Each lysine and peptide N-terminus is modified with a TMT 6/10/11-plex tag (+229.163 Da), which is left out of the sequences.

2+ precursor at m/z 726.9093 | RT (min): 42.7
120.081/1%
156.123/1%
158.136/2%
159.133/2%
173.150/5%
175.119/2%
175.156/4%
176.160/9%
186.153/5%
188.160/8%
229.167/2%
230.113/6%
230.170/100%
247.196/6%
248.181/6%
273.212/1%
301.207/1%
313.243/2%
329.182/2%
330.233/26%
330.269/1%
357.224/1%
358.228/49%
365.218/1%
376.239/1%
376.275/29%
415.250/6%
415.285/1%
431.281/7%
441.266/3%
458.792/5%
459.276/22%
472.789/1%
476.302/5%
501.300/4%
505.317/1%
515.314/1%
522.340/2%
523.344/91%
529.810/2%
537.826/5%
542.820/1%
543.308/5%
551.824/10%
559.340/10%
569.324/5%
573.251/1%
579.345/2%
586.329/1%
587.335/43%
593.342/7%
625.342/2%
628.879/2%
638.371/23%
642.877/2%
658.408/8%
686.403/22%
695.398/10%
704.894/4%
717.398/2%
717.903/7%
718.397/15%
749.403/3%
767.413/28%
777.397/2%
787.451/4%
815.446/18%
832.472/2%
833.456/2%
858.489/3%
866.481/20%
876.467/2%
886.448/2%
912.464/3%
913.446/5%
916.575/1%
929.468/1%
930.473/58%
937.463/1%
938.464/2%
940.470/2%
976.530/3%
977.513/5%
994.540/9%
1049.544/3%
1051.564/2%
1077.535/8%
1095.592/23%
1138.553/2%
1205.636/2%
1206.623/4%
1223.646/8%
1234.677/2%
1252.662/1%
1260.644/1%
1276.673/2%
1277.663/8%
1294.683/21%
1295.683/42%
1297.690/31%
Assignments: {"y1 +K": 376.275, "y2 +F": 523.344, "y3 +D": 638.371, "y4 +E": 767.413, "y5 +V": 866.481, "y6 +Q": 994.540, "y7 +T": 1095.592, "b1 +Q": 358.228, "b2 +T": 459.276, "b3 +Q": 587.335, "b4 +V": 686.403, "b5 +E": 815.446, "b6 +D": 930.473, "b7 +F": 1077.535, "y4-H2O": 749.403, "y6-H2O": 976.530, "y6-NH3": 977.513, "b2-H2O": 441.266, "b3-H2O": 569.324, "b6-H2O": 912.464, "b6-NH3": 913.446, "a1": 330.233, "a2": 431.281, "a3": 559.340, "a4": 658.408, "a5": 787.451, "a7": 1049.544, "prec-H2O^2": 717.903, "prec-NH3^2": 718.397, "int(TQ)": 230.113, "int(TQV)": 329.182, "imm. F": 120.081, "whole tag": 230.170}
Sequence: QTQVEDFK 99%
Monoisotopic mass: 1451.8026 Da; Precursor error: +1.0 ppm; Bond coverage: 7 of 7; Residues whose order the peaks leave open: none

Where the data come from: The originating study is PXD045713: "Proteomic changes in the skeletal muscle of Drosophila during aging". The sample analysed here came from Drosophila melanogaster. Sample conditions: run type: fraction series; strain: w1118; material: thorax (skeletal muscle), male; mixed conditions: age 1 week and 8 weeks; fraction: 8. Protease used: trypsin. The instrument in this experiment was Orbitrap Fusion; ions were fragmented by HCD.